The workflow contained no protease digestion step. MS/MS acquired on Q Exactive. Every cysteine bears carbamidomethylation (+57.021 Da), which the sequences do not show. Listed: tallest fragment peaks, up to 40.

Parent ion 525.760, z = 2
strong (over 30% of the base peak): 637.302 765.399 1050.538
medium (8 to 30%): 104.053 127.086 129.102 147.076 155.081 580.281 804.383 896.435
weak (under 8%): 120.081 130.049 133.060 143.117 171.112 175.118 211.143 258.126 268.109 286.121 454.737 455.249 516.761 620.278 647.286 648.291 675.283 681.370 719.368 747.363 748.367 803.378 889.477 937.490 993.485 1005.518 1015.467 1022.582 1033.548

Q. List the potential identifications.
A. {"GPMKGGSFGGR": "99%"}

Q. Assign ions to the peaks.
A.
mz,ion
104.053,immonium M
120.081,immonium F
127.086,a2
155.081,b2
175.118,y1
258.126,a3
268.109,b3-H2O
286.121,b3
580.281,y6
620.278,y7-NH3
637.302,y7
748.367,y8-NH3
765.399,y8
896.435,y9
993.485,y10